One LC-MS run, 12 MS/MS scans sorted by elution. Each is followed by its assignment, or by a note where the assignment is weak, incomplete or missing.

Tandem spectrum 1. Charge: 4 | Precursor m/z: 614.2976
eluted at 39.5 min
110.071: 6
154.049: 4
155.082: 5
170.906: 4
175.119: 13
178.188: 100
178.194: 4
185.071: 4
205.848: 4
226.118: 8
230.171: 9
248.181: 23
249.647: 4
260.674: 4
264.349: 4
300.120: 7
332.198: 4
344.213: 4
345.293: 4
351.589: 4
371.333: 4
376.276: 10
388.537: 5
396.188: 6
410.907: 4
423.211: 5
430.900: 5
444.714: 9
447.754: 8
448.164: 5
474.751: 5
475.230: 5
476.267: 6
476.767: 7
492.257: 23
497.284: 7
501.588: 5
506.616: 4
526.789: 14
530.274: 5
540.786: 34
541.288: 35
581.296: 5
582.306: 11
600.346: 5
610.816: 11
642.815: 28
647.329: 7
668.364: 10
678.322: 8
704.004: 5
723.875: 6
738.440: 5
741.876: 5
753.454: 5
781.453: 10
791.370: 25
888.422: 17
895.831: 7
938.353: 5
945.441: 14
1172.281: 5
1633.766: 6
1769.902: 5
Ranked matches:
1. (tmt)-RGPP(ox)GAP(ox)GEM(ox)GPQGPP(ox)GEP(ox)GFR [moderate, 70%]
Observed mass: 2453.161 Da
Fragment matches:
- y1, 175.119
- y4, 492.257
- y6, 678.322
- y7, 791.370
- y7²⁺, 396.188
- y8, 888.422
- y8²⁺, 444.714
- y9, 945.441
- b6, 781.453
- b7²⁺, 447.754
- b8²⁺, 476.267
- b9²⁺, 540.786
- b11²⁺, 642.815
- y4-NH3, 475.230
- a6, 753.454
- int(P(ox)GE), 300.120
- tag ion, 230.171
- b8²⁺ 13C, 476.767
- b9²⁺ 13C, 541.288

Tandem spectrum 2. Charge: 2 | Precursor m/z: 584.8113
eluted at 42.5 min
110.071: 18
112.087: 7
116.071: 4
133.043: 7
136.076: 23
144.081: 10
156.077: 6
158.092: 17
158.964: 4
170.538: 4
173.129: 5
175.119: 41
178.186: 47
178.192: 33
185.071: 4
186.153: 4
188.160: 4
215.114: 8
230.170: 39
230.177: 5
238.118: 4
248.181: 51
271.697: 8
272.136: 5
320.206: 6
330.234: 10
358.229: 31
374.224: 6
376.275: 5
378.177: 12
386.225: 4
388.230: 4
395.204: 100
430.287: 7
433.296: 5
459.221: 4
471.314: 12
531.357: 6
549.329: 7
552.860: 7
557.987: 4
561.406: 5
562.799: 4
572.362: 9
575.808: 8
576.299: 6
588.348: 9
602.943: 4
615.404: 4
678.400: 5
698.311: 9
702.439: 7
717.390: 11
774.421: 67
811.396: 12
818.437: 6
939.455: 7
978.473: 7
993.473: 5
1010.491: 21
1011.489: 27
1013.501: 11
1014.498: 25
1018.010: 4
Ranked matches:
1. (tmt)-QLTSDYGR [high, 95%]
Observed mass: 1167.608 Da
Fragment matches:
- y1, 175.119
- y3, 395.204
- y6, 698.311
- y7, 811.396
- b1, 358.229
- b2, 471.314
- b3, 572.362
- b5, 774.421
- y1-NH3, 158.092
- y2-NH3, 215.114
- y3-NH3, 378.177
- a1, 330.234
- p-H2O²⁺, 575.808
- p-NH3²⁺, 576.299
- imm(R-NH3), 112.087
- imm(Y), 136.076
- tag ion, 230.170

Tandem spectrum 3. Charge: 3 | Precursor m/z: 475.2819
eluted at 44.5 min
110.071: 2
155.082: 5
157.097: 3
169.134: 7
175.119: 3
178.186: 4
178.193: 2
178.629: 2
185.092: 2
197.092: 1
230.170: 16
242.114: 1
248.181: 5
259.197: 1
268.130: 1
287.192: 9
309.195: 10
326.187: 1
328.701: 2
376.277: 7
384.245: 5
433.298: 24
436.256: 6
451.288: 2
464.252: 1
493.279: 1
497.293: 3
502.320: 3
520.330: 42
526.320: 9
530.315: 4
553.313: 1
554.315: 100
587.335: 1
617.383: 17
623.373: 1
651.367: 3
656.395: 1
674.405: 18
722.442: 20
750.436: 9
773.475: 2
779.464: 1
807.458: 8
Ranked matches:
1. (tmt)-GPP(ox)GPVGPSGK(tmt) [moderate, 75%]
Observed mass: 1422.824 Da
Fragment matches:
- y1, 376.277
- y2, 433.298
- y3, 520.330
- y4, 617.383
- y4²⁺, 309.195
- y5, 674.405
- y6, 773.475
- b1, 287.192
- b2, 384.245
- b3, 497.293
- b4, 554.315
- b5, 651.367
- b6, 750.436
- b7, 807.458
- y3-H2O, 502.320
- y5-H2O, 656.395
- y5-H2O²⁺, 328.701
- a1, 259.197
- a4, 526.320
- a5, 623.373
- a6, 722.442
- a7, 779.464
- int(GP), 155.082
- int(VG), 157.097
- int(PS), 185.092
- int(GPS), 242.114
- int(PP(ox)G), 268.130
- int(PP(ox)GPV), 464.252
- tag ion, 230.170

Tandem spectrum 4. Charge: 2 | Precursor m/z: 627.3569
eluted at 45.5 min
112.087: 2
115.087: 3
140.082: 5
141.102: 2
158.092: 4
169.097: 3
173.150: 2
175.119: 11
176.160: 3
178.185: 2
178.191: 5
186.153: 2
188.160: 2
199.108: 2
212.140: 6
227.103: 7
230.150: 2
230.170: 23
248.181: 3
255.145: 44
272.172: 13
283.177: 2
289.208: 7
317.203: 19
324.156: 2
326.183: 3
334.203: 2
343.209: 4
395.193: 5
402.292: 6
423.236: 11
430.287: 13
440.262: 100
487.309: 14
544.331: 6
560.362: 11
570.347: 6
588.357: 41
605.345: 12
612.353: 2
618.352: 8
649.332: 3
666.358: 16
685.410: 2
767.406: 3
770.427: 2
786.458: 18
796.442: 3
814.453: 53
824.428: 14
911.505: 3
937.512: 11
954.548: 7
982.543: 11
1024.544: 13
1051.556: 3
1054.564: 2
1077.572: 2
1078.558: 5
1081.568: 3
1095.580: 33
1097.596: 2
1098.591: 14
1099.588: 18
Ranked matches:
1. (tmt)-SLGTPEPAPR [very high, 99%]
Observed mass: 1252.699 Da
Fragment matches:
- y1, 175.119
- y2, 272.172
- y3, 343.209
- y4, 440.262
- y6, 666.358
- y7, 767.406
- y8, 824.428
- y9, 937.512
- b1, 317.203
- b2, 430.287
- b3, 487.309
- b4, 588.357
- b5, 685.410
- b6, 814.453
- b7, 911.505
- b8, 982.543
- y1-NH3, 158.092
- y2-NH3, 255.145
- y3-NH3, 326.183
- y4-NH3, 423.236
- y6-NH3, 649.332
- b4-H2O, 570.347
- b6-H2O, 796.442
- a1, 289.208
- a2, 402.292
- a4, 560.362
- a6, 786.458
- a8, 954.548
- p-H2O²⁺, 618.352
- int(PA-CO), 141.102
- int(PA), 169.097
- int(TP), 199.108
- int(PE), 227.103
- int(PEP), 324.156
- int(PEPA), 395.193
- imm(R-NH3), 112.087
- tag ion, 230.170

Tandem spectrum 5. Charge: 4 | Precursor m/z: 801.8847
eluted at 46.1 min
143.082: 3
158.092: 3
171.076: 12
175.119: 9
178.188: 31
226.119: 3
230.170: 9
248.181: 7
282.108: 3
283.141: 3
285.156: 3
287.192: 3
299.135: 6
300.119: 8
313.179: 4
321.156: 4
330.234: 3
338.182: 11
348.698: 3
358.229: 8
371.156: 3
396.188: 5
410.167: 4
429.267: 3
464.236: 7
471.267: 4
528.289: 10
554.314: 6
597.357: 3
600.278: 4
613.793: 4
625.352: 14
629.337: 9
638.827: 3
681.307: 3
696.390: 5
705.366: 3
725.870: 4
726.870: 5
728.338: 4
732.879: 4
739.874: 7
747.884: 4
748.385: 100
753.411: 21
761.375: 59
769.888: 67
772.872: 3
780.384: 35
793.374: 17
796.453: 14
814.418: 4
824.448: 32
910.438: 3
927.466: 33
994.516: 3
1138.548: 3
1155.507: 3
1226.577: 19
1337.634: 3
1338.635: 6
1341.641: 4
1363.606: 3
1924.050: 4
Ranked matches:
1. (tmt)-GPP(ox)GAAGAP(ox)GPQGFQGP(ox)AGEP(ox)GEP(ox)GQTGPAGAR [very low, 35%]
Observed mass: 3203.510 Da
Fragment matches:
- y1, 175.119
- y5, 471.267
- y6, 528.289
- y7, 629.337
- y9, 814.418
- y10, 927.466
- y10²⁺, 464.236
- y13, 1226.577
- y13²⁺, 613.793
- b1, 287.192
- b4, 554.314
- b5, 625.352
- b6, 696.390
- b7, 753.411
- b8, 824.448
- b10, 994.516
- y1-NH3, 158.092
- y10-NH3, 910.438
- a5, 597.357
- a8, 796.453
- int(GPA), 226.119
- int(GEP(ox)-H2O), 282.108
- int(GPQ), 283.141
- int(QGP(ox)), 299.135
- int(GEP(ox)), 300.119
- int(P(ox)AGE), 371.156
- int(P(ox)GPQ), 396.188
- int(P(ox)GPQGF), 600.278
- tag ion, 230.170

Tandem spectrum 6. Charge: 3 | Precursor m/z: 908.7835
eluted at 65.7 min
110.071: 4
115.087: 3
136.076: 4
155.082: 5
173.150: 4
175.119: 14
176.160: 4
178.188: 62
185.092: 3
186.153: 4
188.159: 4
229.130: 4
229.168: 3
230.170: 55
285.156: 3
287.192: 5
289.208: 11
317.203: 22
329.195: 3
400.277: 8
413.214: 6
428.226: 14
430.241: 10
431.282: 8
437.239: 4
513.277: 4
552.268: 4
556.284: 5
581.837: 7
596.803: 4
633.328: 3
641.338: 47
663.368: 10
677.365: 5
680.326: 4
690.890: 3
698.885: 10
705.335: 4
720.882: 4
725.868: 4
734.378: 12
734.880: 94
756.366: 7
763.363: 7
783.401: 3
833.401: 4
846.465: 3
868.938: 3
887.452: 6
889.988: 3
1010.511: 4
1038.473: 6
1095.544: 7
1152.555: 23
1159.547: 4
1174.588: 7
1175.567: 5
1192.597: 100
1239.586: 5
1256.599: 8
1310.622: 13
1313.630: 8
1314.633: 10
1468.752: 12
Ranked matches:
1. (tmt)-SPW(diox)SNK(tmt)YDPPLEDGAM(ox)PSAR [very low, 35%]
Observed mass: 2723.329 Da
Fragment matches:
- y1, 175.119
- y4, 430.241
- y7, 705.335
- y11, 1159.547
- y12, 1256.599
- b1, 317.203
- b5, 833.401
- b7²⁺, 677.365
- b8, 1468.752
- b8²⁺, 734.880
- b9²⁺, 783.401
- b13²⁺, 1010.511
- y2-NH3, 229.130
- y4-NH3, 413.214
- y5-CH4SO, 513.277
- y7-CH4SO, 641.338
- y8-CH4SO, 756.366
- y11-CH4SO, 1095.544
- y12-CH4SO, 1192.597
- b8-H2O²⁺, 725.868
- a1, 289.208
- p-CH4SO³⁺, 887.452
- int(PPLE), 437.239
- int(PPLED), 552.268
- imm(Y), 136.076
- tag ion, 230.170

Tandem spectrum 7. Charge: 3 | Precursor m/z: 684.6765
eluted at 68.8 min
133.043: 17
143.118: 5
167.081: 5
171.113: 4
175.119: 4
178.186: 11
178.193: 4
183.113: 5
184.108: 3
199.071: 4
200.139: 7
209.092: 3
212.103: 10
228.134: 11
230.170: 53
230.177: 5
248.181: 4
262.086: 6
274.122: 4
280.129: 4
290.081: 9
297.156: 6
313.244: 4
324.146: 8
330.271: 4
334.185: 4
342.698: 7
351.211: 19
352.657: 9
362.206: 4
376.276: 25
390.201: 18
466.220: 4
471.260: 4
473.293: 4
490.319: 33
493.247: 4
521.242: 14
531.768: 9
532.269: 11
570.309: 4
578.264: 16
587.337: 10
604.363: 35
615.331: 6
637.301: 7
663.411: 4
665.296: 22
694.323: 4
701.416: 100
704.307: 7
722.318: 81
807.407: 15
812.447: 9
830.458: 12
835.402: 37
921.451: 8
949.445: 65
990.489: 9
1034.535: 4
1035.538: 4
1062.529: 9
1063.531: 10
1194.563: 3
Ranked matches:
1. (tmt)-C(cam)MGSGLNLC(cam)EPNNK(tmt) [very high, 99%]
Observed mass: 2051.008 Da
Fragment matches:
- y1, 376.276
- y2, 490.319
- y3, 604.363
- y4, 701.416
- y4²⁺, 351.211
- y5, 830.458
- y6, 990.489
- b1, 390.201
- b2, 521.242
- b3, 578.264
- b4, 665.296
- b5, 722.318
- b6, 835.402
- b7, 949.445
- b8, 1062.529
- y2-NH3, 473.293
- y3-NH3, 587.337
- y4-NH3²⁺, 342.698
- y5-H2O, 812.447
- b5-H2O, 704.307
- a1, 362.206
- a2, 493.247
- a4, 637.301
- a5, 694.323
- a6, 807.407
- a7, 921.451
- a8, 1034.535
- int(GL-CO), 143.118
- int(GL), 171.113
- int(PN-CO), 184.108
- int(LN-CO), 200.139
- int(PN), 212.103
- int(LN), 228.134
- int(C(cam)E-CO), 262.086
- int(LC(cam)), 274.122
- int(C(cam)E), 290.081
- imm(C(cam)), 133.043
- tag ion, 230.170
- a8 13C, 1035.538
- b8 13C, 1063.531

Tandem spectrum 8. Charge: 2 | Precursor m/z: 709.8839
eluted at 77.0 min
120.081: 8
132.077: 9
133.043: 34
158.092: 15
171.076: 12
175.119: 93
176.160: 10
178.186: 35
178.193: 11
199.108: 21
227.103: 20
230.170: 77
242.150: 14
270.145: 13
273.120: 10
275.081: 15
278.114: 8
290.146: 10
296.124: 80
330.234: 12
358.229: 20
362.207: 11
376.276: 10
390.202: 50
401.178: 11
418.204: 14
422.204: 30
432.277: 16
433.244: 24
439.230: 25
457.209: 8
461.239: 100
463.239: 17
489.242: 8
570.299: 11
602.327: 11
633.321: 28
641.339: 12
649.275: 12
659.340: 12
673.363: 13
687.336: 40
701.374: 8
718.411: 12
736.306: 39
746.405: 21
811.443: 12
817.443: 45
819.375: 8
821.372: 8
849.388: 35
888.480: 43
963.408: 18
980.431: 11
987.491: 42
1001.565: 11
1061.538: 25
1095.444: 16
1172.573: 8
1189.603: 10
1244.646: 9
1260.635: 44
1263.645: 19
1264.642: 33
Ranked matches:
1. (tmt)-QGW(diox)LAALQDR [high, 90%]
Observed mass: 1417.753 Da
Fragment matches:
- y1, 175.119
- y2, 290.146
- y3, 418.204
- y5, 602.327
- y6, 673.363
- y9, 1061.538
- b1, 358.229
- b3, 633.321
- b4, 746.405
- b5, 817.443
- b6, 888.480
- b7, 1001.565
- b9, 1244.646
- y1-NH3, 158.092
- y2-NH3, 273.120
- y3-NH3, 401.178
- y8-NH3, 987.491
- a1, 330.234
- a4, 718.411
- p-NH3²⁺, 701.374
- tag ion, 230.170

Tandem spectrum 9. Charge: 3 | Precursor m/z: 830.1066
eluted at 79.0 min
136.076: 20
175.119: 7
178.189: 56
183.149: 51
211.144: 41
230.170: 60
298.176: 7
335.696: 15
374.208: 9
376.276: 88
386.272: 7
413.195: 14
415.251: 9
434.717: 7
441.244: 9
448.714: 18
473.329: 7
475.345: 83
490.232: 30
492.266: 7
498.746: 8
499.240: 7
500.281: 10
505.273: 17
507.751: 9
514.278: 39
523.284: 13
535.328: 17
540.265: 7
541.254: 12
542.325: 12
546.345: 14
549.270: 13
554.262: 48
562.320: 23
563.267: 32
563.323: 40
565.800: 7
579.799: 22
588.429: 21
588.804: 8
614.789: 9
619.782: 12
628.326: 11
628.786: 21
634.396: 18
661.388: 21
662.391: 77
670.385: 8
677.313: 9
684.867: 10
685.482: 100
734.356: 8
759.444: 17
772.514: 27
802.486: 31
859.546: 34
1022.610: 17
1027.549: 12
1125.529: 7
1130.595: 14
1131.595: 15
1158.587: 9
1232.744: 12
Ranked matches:
1. (tmt)-RSS(ph)QGATQMPLYSSPIVK(tmt) [low, 55%]
2. (tmt)-RS(ph)SQGATQMPLYSSPIVK(tmt) [low, 45%]
These differ only in where the modification sits.
Observed mass: 2487.298 Da
Fragment matches under the best match:
- y1, 376.276
- y2, 475.345
- y3, 588.429
- y4, 685.482
- y5, 772.514
- y6, 859.546
- y7, 1022.610
- y9, 1232.744
- b1, 386.272
- b5²⁺, 413.195
- b6²⁺, 448.714
- b7²⁺, 499.240
- b8, 1125.529
- b8²⁺, 563.267
- b9²⁺, 628.786
- b10²⁺, 677.313
- b3-H3PO4, 542.325
- b4-H3PO4, 670.385
- b4-H3PO4²⁺, 335.696
- b7-H2O²⁺, 490.232
- b8-H3PO4, 1027.549
- b8-H3PO4²⁺, 514.278
- b8-H2O²⁺, 554.262
- b9-H3PO4, 1158.587
- b9-H3PO4²⁺, 579.799
- b9-H2O²⁺, 619.782
- b10-H3PO4²⁺, 628.326
- b11-H3PO4²⁺, 684.867
- int(PL-CO), 183.149
- int(PL), 211.144
- int(SPI), 298.176
- int(PLY), 374.208
- imm(Y), 136.076
- tag ion, 230.170

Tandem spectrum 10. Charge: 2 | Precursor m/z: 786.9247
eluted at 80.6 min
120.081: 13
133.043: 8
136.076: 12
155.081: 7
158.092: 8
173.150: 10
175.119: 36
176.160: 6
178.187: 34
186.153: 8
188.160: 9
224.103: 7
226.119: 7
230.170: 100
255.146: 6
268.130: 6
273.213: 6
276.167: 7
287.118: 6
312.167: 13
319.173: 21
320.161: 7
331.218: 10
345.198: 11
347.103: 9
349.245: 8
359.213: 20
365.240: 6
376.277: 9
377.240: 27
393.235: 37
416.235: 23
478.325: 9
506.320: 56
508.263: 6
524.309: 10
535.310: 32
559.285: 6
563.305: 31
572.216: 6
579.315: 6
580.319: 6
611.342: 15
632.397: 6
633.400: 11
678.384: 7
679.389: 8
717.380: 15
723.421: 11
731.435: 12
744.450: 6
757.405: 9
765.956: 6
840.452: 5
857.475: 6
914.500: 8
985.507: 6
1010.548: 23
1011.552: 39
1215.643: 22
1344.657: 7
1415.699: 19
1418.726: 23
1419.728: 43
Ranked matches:
1. (tmt)-EGFPGPP(ox)GFIGPR [very low, 35%]
Observed mass: 1571.835 Da
Fragment matches:
- y1, 175.119
- y10, 1010.548
- y11²⁺, 579.315
- b1, 359.213
- b2, 416.235
- b3, 563.305
- b5, 717.380
- y1-NH3, 158.092
- y2-NH3, 255.146
- y3-NH3, 312.167
- a1, 331.218
- a3, 535.310
- int(GPP(ox)), 268.130
- imm(F), 120.081
- tag ion, 230.170

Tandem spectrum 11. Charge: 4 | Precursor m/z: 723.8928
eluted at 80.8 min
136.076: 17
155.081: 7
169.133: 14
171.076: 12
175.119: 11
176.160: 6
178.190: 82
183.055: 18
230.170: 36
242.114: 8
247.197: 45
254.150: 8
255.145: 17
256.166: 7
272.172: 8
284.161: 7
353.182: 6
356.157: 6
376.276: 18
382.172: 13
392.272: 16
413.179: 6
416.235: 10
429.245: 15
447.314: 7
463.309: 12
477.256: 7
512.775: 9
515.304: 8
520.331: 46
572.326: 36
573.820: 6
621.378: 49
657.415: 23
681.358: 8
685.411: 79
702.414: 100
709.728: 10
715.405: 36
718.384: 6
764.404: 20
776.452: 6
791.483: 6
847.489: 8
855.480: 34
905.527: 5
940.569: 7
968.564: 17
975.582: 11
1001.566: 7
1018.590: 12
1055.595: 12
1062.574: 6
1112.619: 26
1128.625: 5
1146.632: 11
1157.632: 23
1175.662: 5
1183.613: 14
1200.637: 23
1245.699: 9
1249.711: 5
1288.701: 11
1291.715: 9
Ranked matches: not identified
Observed mass: 2891.542 Da

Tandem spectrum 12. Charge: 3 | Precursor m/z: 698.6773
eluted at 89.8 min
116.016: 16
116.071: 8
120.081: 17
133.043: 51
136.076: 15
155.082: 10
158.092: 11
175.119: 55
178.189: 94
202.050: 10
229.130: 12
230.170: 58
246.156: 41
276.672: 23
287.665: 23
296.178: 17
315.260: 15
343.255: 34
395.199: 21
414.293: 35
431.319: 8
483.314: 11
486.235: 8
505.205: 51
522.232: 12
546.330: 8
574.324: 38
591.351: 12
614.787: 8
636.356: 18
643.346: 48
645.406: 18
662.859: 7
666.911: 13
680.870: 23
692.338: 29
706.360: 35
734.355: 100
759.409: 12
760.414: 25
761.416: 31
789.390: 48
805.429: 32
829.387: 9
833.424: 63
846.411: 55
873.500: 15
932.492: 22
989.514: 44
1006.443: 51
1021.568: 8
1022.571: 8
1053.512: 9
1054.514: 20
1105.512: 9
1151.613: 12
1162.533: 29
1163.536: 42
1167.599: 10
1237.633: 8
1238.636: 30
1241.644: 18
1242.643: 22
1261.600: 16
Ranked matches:
1. (tmt)-LAC(cam)C(cam)VVGVC(cam)GPGLW(diox)ER [high, 90%]
Observed mass: 2093.010 Da
Fragment matches:
- y1, 175.119
- y3, 522.232
- y5, 692.338
- y6, 789.390
- y6²⁺, 395.199
- y7, 846.411
- y8, 1006.443
- y9, 1105.512
- y10, 1162.533
- y11, 1261.600
- b1, 343.255
- b2, 414.293
- b3, 574.324
- b4, 734.355
- b5, 833.424
- b6, 932.492
- b7, 989.514
- y1-NH3, 158.092
- y3-NH3, 505.205
- y7-NH3, 829.387
- a1, 315.260
- a3, 546.330
- a4, 706.360
- a5, 805.429
- int(GP), 155.082
- int(PGLW(diox)), 486.235
- imm(C(cam)), 133.043
- tag ion, 230.170
- y10 13C, 1163.536

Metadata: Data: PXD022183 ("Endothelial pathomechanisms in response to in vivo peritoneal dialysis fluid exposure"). The sample was obtained from Homo sapiens. Proteolysis: trypsin. MS2 spectra: HCD, acquired on Q Exactive.